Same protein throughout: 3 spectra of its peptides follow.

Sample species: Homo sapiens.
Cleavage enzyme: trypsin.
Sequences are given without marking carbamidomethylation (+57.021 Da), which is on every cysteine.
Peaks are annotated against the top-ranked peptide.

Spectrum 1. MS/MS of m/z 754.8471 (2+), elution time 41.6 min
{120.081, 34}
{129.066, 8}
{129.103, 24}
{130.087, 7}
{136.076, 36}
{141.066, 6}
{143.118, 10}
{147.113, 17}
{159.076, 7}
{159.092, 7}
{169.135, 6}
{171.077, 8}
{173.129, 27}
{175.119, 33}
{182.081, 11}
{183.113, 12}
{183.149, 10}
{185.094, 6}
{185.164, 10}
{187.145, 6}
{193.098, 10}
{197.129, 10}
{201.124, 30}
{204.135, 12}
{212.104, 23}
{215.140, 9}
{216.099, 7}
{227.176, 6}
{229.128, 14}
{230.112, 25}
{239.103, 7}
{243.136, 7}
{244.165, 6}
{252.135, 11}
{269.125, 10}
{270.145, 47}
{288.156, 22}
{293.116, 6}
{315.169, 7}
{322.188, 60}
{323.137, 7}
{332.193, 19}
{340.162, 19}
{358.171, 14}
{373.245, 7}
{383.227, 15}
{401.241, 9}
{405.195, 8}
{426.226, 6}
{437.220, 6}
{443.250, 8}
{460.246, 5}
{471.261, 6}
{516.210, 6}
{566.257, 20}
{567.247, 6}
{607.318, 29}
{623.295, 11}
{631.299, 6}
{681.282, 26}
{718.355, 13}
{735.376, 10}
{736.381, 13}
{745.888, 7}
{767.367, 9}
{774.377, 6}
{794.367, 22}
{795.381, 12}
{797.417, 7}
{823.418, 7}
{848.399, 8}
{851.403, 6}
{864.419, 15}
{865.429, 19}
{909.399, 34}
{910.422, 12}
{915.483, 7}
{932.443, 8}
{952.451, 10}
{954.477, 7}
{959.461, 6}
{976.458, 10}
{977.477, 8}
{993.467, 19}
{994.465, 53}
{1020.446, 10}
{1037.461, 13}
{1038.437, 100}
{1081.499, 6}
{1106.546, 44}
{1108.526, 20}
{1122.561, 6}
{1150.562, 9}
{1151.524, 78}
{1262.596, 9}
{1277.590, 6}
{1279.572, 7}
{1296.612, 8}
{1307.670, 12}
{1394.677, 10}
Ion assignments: 1038.437 = y8; 1151.524 = y9; 322.188 = y2; 909.399 = y7; 120.081 = imm. F; 175.119 = y1; 681.282 = y5; 230.112 = b3; 212.104 = b3-H2O; 794.367 = y6; 566.257 = y4; 340.162 = b4-H2O; 358.171 = b4; 1020.446 = y8-H2O; 129.066 = b2; 1279.572 = y10; 631.299 = y10-H2O 2+; 471.261 = b5; 437.220 = y3
ID: AGTQIEN[Deamidated]IDEDFR
Estimated probability: 0.99

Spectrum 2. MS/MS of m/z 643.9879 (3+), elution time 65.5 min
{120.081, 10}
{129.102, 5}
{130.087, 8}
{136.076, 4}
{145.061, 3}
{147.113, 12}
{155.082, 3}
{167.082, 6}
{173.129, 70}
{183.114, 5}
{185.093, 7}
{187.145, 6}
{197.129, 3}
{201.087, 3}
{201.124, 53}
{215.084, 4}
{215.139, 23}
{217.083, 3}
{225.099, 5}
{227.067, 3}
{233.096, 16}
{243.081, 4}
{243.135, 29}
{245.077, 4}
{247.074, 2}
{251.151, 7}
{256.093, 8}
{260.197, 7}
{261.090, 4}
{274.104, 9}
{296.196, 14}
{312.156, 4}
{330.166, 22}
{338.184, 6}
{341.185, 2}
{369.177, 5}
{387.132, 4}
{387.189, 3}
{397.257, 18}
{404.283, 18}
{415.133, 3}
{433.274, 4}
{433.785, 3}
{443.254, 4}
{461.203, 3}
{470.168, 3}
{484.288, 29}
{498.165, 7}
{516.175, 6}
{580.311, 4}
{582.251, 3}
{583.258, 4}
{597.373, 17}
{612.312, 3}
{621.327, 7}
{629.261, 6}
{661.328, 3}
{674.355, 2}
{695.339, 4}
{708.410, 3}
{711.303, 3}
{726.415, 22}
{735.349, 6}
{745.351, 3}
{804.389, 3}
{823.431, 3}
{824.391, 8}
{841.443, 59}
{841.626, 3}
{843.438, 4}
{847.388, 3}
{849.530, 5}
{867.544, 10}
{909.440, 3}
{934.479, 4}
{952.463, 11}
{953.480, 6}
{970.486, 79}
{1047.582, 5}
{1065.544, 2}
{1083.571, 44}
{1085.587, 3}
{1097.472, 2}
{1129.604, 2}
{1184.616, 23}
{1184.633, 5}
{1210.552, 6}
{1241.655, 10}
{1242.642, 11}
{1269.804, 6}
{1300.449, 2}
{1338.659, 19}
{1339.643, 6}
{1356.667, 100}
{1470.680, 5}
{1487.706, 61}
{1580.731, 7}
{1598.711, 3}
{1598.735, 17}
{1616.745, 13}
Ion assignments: 1356.667 = y12; 970.486 = y8; 173.129 = a2; 1487.706 = y13; 841.443 = y7; 201.124 = b2; 1083.571 = y9; 484.288 = y4; 243.135 = int. IE; 215.139 = int. TL; 1184.616 = y10; 726.415 = y6; 330.166 = int. SIE; 1338.659 = y12-H2O; 397.257 = y3; 597.373 = y5; 1598.735 = y14-H2O; 233.096 = int. EM-CO; 296.196 = b3-H2O; 1616.745 = y14; 147.113 = y1; 274.104 = int. N[Deamidated]GT; 256.093 = int. N[Deamidated]GT-H2O; 130.087 = y1-NH3; 260.197 = y2; 621.327 = y11 2+; 251.151 = int. HL; 735.349 = y13-H2O 2+; 187.145 = int. TL-CO; 1339.643 = y12-NH3; 338.184 = int. LSH; 129.102 = y1-H2O; 1470.680 = y13-NH3; 183.114 = b2-H2O; 225.099 = int. SH; 312.156 = int. SIE-H2O; 261.090 = int. EM; 243.081 = int. EM-H2O; 443.254 = b4; 245.077 = int. ED; 612.312 = y11-H2O 2+; 847.388 = b8; 823.431 = y7-H2O; 387.189 = int. N[Deamidated]GTL; 217.083 = int. ED-CO; 708.410 = y6-H2O; 227.067 = int. ED-H2O; 197.129 = int. TL-H2O; 247.074 = int. MN[Deamidated]
ID: ISIEMN[Deamidated]GTLEDQ[Deamidated]LSHLK
Estimated probability: 0.98

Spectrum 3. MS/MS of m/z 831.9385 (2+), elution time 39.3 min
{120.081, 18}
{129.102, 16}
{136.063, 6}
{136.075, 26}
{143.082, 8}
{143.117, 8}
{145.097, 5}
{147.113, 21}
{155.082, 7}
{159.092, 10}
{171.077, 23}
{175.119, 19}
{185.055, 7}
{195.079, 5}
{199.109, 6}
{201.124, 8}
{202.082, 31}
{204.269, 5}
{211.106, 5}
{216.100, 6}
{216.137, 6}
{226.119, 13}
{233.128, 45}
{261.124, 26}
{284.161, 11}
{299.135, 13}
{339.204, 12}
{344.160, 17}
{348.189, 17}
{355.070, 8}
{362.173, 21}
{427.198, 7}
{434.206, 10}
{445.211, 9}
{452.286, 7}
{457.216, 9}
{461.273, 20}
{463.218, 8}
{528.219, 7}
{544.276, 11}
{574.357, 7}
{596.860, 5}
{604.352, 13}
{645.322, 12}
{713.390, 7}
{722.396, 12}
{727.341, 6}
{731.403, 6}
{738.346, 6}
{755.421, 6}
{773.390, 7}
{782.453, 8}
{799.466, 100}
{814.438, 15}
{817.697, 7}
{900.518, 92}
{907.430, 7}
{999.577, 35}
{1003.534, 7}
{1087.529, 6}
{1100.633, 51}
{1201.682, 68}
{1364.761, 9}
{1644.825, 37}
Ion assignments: 799.466 = y7; 900.518 = y8; 1201.682 = y11; 1100.633 = y10; 233.128 = int. PY-CO; 999.577 = y9; 202.082 = b2; 261.124 = int. PY; 136.075 = imm. Y; 147.113 = y1; 362.173 = int. PYT; 461.273 = y4; 348.189 = y3; 344.160 = int. PYT-H2O; 129.102 = y1-H2O; 226.119 = int. PQ; 299.135 = b3; 722.396 = y13-H2O 2+; 339.204 = int. PQI; 201.124 = int. TV; 463.218 = int. PYTT; 452.286 = int. PQII; 185.055 = b2-NH3; 574.357 = y5; 731.403 = y13 2+; 199.109 = int. TP; 216.137 = y2-H2O
ID: SNPYTTVTPQIINSK
Estimated probability: 0.99

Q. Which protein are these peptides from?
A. Alpha-actinin-4 (ACTN4, O43707).

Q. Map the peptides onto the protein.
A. AGTQIENIDEDFR (67-79), SNPYTTVTPQIINSK (608-622), ISIEMNGTLEDQLSHLK (675-691).

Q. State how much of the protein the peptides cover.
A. The peptides include 45 of the 911 residues of the protein (5%).